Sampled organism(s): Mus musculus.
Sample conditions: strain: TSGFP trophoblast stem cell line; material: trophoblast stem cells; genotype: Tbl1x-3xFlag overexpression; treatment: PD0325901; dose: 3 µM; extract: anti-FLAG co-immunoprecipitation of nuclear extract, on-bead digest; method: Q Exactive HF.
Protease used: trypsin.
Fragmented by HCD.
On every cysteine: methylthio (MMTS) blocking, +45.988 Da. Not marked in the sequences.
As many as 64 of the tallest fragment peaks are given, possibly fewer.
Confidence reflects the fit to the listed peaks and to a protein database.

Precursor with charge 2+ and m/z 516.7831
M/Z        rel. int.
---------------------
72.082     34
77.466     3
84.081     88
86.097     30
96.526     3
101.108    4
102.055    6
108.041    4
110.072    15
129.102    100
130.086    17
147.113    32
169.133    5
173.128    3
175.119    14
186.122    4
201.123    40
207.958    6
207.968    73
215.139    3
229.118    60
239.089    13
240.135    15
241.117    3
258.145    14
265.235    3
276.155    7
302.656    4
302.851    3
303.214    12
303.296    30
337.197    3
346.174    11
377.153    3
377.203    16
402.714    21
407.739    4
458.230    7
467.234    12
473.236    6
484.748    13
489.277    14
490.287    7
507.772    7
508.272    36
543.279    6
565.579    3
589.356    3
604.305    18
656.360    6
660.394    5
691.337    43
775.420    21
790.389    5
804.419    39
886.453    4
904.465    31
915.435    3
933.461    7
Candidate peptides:
1. KEDAVLTEK, probability 0.99
PTMs: none | Formula: C44H77N11O17 | Monoisotopic mass: 1031.5499 Da | Error: +1.7 ppm | Matched intensity: 49% | Backbone bonds with an ion: 8 of 8 | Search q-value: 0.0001 | Observed mass: 1031.552 Da | Order taken from the database: none
Explained peaks:
imm(V)	72.082
imm(K-NH3)	84.081
imm(L/I)	86.097
a1	101.108
imm(E)	102.055
y1-H2O	129.102
y1-NH3	130.086
y1	147.113
b2-H2O	240.135
b2-NH3	241.117
b2	258.145
y2	276.155
y3	377.203
y4	490.287
parent-H2O 2+	507.772
parent-NH3 2+	508.272
b5	543.279
y5	589.356
b6	656.360
y6	660.394
y7	775.420
b8	886.453
y8	904.465